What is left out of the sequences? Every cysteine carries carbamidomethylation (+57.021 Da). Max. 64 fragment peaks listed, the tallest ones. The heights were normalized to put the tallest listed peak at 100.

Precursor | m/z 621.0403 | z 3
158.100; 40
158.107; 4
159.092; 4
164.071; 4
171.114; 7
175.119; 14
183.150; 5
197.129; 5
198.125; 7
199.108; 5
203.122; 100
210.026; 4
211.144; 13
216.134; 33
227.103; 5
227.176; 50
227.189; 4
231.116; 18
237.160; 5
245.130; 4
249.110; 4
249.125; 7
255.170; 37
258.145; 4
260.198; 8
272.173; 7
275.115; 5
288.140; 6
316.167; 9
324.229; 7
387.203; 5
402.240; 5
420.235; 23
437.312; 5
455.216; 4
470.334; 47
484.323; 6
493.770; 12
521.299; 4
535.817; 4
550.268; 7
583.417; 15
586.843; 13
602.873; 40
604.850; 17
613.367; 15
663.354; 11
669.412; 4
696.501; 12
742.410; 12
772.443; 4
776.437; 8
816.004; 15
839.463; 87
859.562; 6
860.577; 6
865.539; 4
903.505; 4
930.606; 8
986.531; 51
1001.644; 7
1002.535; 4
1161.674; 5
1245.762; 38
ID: MVGLSKPFAAYLLPLLK (99%)
Calculated monoisotopic mass: 1860.0947 Da
Mass error: +2.3 ppm
Matched intensity: 36%
Bonds covered: 11 of 16
Protein match: Carboxypeptidase (CHLRE_17g734900v5, A0A2K3CRC1)
Protein's organism: Chlamydomonas reinhardtii
Peak annotations: a2+ = 203.122, y4+ = 470.334, y11+ = 1245.762, b2+ = 231.116, y5+ = 583.417, y15++ = 816.004, y6+ = 696.501, int(PFAAYL) = 663.354, int(PFA) = 316.167, y2+ = 260.198, y8+ = 930.606, int(LLP) = 324.229, y9+ = 1001.644, int(PFAAY) = 550.268, b3+ = 288.140, y7+ = 859.562, int(LLPL) = 437.312, int(PFAA) = 387.203, int(GLS) = 258.145, y16++ = 865.539, b10+ = 1002.535

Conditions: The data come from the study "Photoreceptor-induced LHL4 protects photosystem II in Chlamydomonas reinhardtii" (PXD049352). The sample comes from Chlamydomonas reinhardtii. Protease used: trypsin. The instrument used was Orbitrap Exploris 480.